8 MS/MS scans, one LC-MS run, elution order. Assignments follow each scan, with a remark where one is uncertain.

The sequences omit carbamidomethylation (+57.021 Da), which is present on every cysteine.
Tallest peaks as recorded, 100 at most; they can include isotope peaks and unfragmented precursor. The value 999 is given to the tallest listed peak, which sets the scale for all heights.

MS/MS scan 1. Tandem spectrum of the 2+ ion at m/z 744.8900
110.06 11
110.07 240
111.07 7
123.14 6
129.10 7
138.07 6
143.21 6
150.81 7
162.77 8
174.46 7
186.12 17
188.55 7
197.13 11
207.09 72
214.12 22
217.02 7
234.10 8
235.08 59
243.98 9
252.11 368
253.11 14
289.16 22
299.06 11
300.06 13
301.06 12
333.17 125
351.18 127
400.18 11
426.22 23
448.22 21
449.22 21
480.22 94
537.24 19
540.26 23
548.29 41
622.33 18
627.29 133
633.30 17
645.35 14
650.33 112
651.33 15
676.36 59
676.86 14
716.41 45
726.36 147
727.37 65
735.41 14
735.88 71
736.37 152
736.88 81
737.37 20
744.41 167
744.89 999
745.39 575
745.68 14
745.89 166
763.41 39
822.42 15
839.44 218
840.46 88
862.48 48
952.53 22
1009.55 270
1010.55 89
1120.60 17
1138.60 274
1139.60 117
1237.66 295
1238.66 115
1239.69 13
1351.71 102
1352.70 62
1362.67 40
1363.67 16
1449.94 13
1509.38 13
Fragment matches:
immonium H	110.07
immonium H iso1	111.07
internal-NV-CO	186.12
internal-NV	214.12
b2-H2O	234.10
b2-NH3	235.08
b2	252.11
b2 iso1	253.11
y3	289.16
b3-H2O	333.17
b3	351.18
internal-NVQ[Deamidated]G	400.18
y4	426.22
b4	480.22
b5	537.24
y5	540.26
a6	622.33
y6	627.29
b6-NH3	633.30
b6	650.33
b6 iso1	651.33
y13 2+	676.36
y13 2+ iso1	676.86
y7	726.36
y7 iso1	727.37
a7	735.41
p-H2O 2+	735.88
p-NH3 2+	736.37
p-NH3 2+ iso1	736.88
p 2+	744.89
p 2+ iso1	745.39
p 2+ iso2	745.89
b7	763.41
y8-NH3	822.42
y8	839.44
y8 iso1	840.46
b8	862.48
y9	952.53
y10	1009.55
y10 iso1	1010.55
y11-H2O	1120.60
y11	1138.60
y11 iso1	1139.60
y12	1237.66
y12 iso1	1238.66
y13	1351.71
y13 iso1	1352.70
Possible identities:
- HNVQ[Deamidated]GIIVSNHGGR (prob. 99%)

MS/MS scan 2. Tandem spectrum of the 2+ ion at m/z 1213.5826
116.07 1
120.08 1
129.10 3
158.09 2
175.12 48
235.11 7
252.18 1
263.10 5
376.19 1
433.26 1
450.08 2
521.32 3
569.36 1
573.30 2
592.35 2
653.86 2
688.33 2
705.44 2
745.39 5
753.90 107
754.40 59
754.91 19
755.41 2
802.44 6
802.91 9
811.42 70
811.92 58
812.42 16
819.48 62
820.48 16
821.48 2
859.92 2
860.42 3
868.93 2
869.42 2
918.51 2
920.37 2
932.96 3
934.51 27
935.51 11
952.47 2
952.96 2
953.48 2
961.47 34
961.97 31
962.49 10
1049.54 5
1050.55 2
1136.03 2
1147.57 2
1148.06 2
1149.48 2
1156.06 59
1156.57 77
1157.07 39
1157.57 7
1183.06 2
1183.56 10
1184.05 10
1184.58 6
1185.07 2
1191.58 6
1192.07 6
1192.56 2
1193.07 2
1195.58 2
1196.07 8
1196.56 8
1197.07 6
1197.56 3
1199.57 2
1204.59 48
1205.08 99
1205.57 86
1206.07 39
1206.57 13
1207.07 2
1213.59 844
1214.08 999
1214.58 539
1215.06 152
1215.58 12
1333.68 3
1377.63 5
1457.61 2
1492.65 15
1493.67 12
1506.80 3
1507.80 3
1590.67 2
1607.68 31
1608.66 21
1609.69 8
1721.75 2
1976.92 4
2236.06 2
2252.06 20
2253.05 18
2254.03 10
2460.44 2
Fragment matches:
immonium F	120.08
y1-NH3	158.09
y1	175.12
a2	235.11
b2	263.10
b3	376.19
y3-NH3	433.26
y4	521.32
y5	592.35
y6	705.44
y13-NH3 2+	745.39
y13 2+	753.90
y13 2+ iso1	754.40
y13 2+ iso2	754.91
y13 2+ iso3	755.41
y14-NH3 2+	802.91
y14 2+	811.42
y14 2+ iso1	811.92
y14 2+ iso2	812.42
y7	819.48
y7 iso1	820.48
y7 iso2	821.48
y15-H2O 2+	859.92
y15-H2O 2+ iso1	860.42
y15 2+	868.93
y15 2+ iso1	869.42
b9	920.37
y17 2+	932.96
y8	934.51
y8 iso1	935.51
y18-H2O 2+	952.47
y18-NH3 2+	952.96
y18 2+	961.47
y18 2+ iso1	961.97
y9	1049.54
y9 iso1	1050.55
y21-NH3 2+	1147.57
y21-NH3 2+ iso1	1148.06
y21 2+	1156.06
y21 2+ iso1	1156.57
y21 2+ iso2	1157.07
y21 2+ iso3	1157.57
p-H2O 2+	1204.59
p-NH3 2+	1205.08
p-NH3 2+ iso1	1205.57
p-NH3 2+ iso2	1206.07
p-NH3 2+ iso3	1206.57
p 2+	1213.59
p 2+ iso1	1214.08
p 2+ iso2	1214.58
b13	1377.63
b14	1492.65
y13	1506.80
y13 iso1	1507.80
b15-NH3	1590.67
b15	1607.68
b16	1721.75
b21	2252.06
b21 iso1	2253.05
Possible identities:
- DFIEGGADDSITRDDNIAAFKR (prob. 99%)

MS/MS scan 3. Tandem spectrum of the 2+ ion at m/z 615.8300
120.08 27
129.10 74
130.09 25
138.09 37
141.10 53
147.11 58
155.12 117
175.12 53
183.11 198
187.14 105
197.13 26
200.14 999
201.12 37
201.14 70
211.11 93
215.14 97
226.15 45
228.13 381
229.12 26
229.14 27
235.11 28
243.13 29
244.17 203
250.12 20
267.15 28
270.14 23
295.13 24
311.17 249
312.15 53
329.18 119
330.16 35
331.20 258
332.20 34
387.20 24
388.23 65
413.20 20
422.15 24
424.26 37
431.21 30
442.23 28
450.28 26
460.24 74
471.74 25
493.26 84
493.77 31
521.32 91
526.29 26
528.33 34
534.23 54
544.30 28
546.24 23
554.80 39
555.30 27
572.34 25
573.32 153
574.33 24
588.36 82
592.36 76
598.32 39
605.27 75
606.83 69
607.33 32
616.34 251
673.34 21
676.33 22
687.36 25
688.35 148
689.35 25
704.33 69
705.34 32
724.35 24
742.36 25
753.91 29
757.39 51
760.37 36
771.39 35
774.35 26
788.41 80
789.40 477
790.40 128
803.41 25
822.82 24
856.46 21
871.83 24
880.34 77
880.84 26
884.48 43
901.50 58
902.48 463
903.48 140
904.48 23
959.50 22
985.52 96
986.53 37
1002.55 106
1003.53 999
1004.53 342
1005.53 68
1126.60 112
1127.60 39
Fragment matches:
y1-H2O	129.10
y1-NH3	130.09
y1	147.11
internal-LT-CO	187.14
internal-LT-H2O	197.13
a2	200.14
internal-DL-CO	201.12
a2 iso1	201.14
b2-NH3	211.11
internal-LT	215.14
y2-H2O	226.15
b2	228.13
internal-DL	229.12
b2 iso1	229.14
internal-LQ[Deamidated]	243.13
y2	244.17
b3-H2O	311.17
b3	329.18
y3	331.20
y3 iso1	332.20
b4-H2O	424.26
internal-TLTD	431.21
y4-H2O	442.23
y4	460.24
y9-H2O 2+	493.26
y9-H2O 2+ iso1	493.77
b5-NH3	526.29
y5	573.32
y5 iso1	574.33
p-H2O 2+	606.83
p-H2O 2+ iso1	607.33
y6	688.35
y6 iso1	689.35
y7-H2O	771.39
y7	789.40
y7 iso1	790.40
y8	902.48
y8 iso1	903.48
y8 iso2	904.48
y9-H2O	985.52
y9-H2O iso1	986.53
y9	1003.53
y9 iso1	1004.53
y9 iso2	1005.53
Possible identities:
- NLTLTDLQ[Deamidated]SPK (prob. 99%)

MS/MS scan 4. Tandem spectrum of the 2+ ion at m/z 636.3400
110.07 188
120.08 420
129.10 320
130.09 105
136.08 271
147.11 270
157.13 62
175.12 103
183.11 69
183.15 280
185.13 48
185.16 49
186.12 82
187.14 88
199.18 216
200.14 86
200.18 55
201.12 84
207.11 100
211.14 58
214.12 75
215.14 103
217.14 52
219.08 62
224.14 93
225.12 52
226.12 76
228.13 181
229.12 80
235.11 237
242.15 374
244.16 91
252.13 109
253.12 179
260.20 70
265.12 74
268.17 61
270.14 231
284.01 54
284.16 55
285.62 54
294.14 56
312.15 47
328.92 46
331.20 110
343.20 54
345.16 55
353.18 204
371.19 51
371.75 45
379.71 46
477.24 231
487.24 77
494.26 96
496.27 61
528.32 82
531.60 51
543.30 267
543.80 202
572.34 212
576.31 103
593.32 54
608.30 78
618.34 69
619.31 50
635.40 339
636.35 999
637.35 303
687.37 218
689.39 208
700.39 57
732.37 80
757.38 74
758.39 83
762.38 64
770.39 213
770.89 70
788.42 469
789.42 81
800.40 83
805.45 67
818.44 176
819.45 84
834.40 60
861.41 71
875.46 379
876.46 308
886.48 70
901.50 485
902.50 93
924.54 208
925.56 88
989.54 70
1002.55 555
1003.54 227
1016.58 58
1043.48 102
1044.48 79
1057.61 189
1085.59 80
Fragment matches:
y1-H2O	129.10
y1-NH3	130.09
y1	147.11
a2	242.15
y2	244.16
b2-H2O	252.13
b2-NH3	253.12
b2	270.14
y3	331.20
a3	343.20
b3-H2O	353.18
b3	371.19
y5	572.34
p 2+	636.35
y6	687.37
y7	788.42
y8	901.50
y8 iso1	902.50
y9	1002.55
Possible identities:
- [Acetyl]-NLTLTDLQSPK (prob. 90%)

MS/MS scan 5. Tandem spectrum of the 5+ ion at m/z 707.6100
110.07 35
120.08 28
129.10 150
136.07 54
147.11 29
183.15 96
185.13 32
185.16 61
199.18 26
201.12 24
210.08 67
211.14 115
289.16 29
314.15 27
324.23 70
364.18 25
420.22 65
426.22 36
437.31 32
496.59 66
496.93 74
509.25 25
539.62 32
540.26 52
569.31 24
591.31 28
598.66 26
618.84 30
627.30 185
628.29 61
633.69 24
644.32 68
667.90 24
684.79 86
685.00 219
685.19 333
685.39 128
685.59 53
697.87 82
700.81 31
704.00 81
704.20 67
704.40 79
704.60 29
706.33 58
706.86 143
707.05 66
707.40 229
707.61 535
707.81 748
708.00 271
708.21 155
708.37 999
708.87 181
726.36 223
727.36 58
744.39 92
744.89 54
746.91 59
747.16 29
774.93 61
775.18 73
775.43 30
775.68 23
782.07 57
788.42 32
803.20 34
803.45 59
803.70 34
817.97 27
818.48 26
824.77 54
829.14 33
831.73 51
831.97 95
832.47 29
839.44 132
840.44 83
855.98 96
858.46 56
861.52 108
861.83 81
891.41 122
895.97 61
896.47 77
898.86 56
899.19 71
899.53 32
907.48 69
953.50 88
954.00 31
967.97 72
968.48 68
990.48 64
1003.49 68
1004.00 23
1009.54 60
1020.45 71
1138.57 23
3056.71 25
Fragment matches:
immonium H	110.07
a2	183.15
b2	211.14
y3	289.16
y6 2+	314.15
b3	324.23
y8 2+	420.22
y4	426.22
b4	437.31
y14 3+	496.59
y14 3+ iso1	496.93
y5	540.26
y11 2+	569.31
y12 2+	618.84
y6	627.30
y18 3+	633.69
y32 5+	684.79
p-NH3 5+	704.00
p-NH3 5+ iso1	704.20
p-NH3 5+ iso2	704.40
p-NH3 5+ iso3	704.60
y7	726.36
y7 iso1	727.36
y14 2+	744.39
y14 2+ iso1	744.89
b15 2+	817.97
b15 2+ iso1	818.48
y8	839.44
y8 iso1	840.44
b25 3+	898.86
b25 3+ iso1	899.19
b25 3+ iso2	899.53
y10	1009.54
Possible identities:
- LPIILKGILTKEDAELAVKHNVQGIIVSNHGGR isolated at M+1 (prob. 60%)
- LPIILKGILTKEDAELAVKHN[Deamidated]VQGIIVSNHGGR (prob. 25%)

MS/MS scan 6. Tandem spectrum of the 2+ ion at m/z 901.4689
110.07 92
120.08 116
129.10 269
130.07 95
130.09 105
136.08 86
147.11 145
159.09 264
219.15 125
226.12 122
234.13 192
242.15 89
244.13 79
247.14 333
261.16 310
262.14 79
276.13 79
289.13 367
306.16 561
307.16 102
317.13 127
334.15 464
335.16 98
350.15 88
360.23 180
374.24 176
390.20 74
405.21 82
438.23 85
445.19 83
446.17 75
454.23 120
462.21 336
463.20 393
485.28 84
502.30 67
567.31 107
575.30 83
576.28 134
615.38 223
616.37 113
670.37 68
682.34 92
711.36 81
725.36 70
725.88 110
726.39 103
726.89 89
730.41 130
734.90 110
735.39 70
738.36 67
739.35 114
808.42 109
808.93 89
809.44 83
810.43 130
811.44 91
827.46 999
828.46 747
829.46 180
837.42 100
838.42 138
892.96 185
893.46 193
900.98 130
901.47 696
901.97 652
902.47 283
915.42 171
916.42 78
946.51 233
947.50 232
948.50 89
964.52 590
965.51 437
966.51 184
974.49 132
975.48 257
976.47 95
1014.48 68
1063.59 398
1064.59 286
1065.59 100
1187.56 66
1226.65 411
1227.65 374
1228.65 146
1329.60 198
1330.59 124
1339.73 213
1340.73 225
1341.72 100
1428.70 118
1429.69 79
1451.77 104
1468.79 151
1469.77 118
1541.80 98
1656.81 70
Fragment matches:
immonium H	110.07
immonium F	120.08
y1-H2O	129.10
y1-NH3	130.09
immonium Y	136.08
y1	147.11
immonium W	159.09
internal-LQ	242.15
y2-NH3	244.13
y2	261.16
a2	306.16
a2 iso1	307.16
b2	334.15
b2 iso1	335.16
internal-HPD	350.15
y3	374.24
internal-FQ[Deamidated]L	390.20
b3-H2O	445.19
b3-NH3	446.17
internal-PDLQ	454.23
b3	463.20
y4-NH3	485.28
y4	502.30
internal-PDLQL	567.31
b4	576.28
y5	615.38
y11 2+	670.37
y12-H2O 2+	725.88
y12-H2O 2+ iso1	726.39
y12-H2O 2+ iso2	726.89
y6	730.41
y12 2+	734.90
y12 2+ iso1	735.39
b5	739.35
y13 2+	808.42
y13 2+ iso1	808.93
y7-NH3	810.43
y7-NH3 iso1	811.44
y7	827.46
b6	838.42
p-NH3 2+	892.96
p 2+	901.47
p 2+ iso1	901.97
p 2+ iso2	902.47
y8-H2O	946.51
y8-NH3	947.50
y8-NH3 iso1	948.50
y8	964.52
y8 iso1	965.51
b7	975.48
b7 iso1	976.47
y9	1063.59
y9 iso1	1064.59
y9 iso2	1065.59
b9	1187.56
y10	1226.65
y10 iso1	1227.65
y10 iso2	1228.65
y11	1339.73
y11 iso1	1340.73
y11 iso2	1341.72
b11	1428.70
b11 iso1	1429.69
y12-NH3	1451.77
y12	1468.79
b12	1541.80
Possible identities:
- WFQ[Deamidated]LYVHPDLQLNK (prob. 99%)

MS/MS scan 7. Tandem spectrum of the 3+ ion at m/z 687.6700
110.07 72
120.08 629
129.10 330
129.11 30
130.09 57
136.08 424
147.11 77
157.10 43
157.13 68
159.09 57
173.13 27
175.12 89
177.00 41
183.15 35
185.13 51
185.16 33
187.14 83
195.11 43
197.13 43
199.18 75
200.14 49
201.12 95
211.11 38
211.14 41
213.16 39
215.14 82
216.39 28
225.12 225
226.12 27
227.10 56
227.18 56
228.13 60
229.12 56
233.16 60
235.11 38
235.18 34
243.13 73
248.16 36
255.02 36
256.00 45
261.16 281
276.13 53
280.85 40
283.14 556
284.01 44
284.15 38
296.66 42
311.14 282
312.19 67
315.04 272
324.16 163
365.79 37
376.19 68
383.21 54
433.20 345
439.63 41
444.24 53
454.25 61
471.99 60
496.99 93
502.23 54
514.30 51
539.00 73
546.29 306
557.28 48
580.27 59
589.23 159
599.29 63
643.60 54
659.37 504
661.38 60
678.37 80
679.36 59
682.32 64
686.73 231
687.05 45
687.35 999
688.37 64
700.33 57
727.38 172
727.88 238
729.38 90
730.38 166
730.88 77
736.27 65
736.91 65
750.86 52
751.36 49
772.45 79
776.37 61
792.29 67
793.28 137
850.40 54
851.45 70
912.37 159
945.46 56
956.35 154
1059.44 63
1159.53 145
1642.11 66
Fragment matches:
immonium F	120.08
y1-H2O	129.10
y1-NH3	130.09
immonium Y	136.08
y1	147.11
internal-TI-CO	187.14
internal-PP	195.11
internal-TI-H2O	197.13
internal-II-CO	199.18
internal-TI	215.14
internal-PE	227.10
internal-II	227.18
y2	261.16
internal-FQ	276.13
a2	283.14
a2 iso1	284.15
b2	311.14
internal-PPE	324.16
y3	376.19
y4	433.20
internal-PEFQ	502.23
y5	546.29
b4	589.23
y6	659.37
internal-PPEFQT	700.33
y13-H2O 2+	727.38
y13-NH3 2+	727.88
y7	772.45
b7	912.37
b8	1059.44
Possible identities:
- FYYDPPEFQTIIIGDNK isolated at M+1 (prob. 85%)
- other (prob. 15%)

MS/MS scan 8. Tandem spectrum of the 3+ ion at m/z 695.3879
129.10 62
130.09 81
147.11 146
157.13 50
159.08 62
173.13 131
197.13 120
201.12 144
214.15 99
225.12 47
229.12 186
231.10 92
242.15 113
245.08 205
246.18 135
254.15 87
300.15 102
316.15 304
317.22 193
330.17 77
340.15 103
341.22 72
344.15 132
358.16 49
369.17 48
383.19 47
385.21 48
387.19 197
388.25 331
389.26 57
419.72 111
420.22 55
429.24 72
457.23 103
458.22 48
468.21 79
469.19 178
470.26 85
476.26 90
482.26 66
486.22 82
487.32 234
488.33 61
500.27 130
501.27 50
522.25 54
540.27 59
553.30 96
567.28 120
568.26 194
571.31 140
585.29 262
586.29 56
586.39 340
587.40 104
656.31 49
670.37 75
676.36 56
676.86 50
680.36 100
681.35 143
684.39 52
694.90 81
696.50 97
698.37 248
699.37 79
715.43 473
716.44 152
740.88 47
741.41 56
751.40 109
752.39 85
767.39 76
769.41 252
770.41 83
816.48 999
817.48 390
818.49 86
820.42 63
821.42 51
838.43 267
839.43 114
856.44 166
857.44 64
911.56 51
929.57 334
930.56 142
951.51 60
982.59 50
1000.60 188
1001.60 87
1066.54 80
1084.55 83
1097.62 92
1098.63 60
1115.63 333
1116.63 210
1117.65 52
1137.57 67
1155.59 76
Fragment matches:
y1-H2O	129.10
y1-NH3	130.09
y1	147.11
internal-AS	159.08
internal-SI-CO	173.13
internal-SI	201.12
a2	214.15
b2-NH3	225.12
internal-LD	229.12
internal-TE	231.10
b2	242.15
internal-DE	245.08
y2	246.18
internal-IDA	300.15
internal-SID	316.15
y3	317.22
internal-TEV	330.17
b3-NH3	340.15
internal-VVAA	341.22
internal-DEV	344.15
internal-LDE	358.16
internal-ASID	387.19
y4	388.25
y4 iso1	389.26
internal-TEVV	429.24
internal-LDEV	457.23
a4	458.22
b4-H2O	468.21
b4-NH3	469.19
b4	486.22
y5	487.32
y5 iso1	488.33
b5-H2O	567.28
b5-NH3	568.26
b5	585.29
b5 iso1	586.29
y6	586.39
y6 iso1	587.40
a6	670.37
b6-H2O	680.36
b6-NH3	681.35
b6	698.37
b6 iso1	699.37
y7	715.43
y7 iso1	716.44
b7-H2O	751.40
b7-NH3	752.39
b7	769.41
b7 iso1	770.41
y8	816.48
y8 iso1	817.48
y8 iso2	818.49
b8-H2O	838.43
b8-H2O iso1	839.43
b8	856.44
b8 iso1	857.44
y9	929.57
y9 iso1	930.56
b9-H2O	951.51
y10-H2O	982.59
y10	1000.60
y10 iso1	1001.60
b10-H2O	1066.54
b10	1084.55
y11-H2O	1097.62
y11-H2O iso1	1098.63
y11	1115.63
y11 iso1	1116.63
b11-H2O	1137.57
b11	1155.59
Possible identities:
- QLDEVLASIDALTEVVAAVK (prob. 99%)

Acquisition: The sample comes from Homo sapiens. Enzymatic digestion was performed using trypsin. Frag. method: HCD.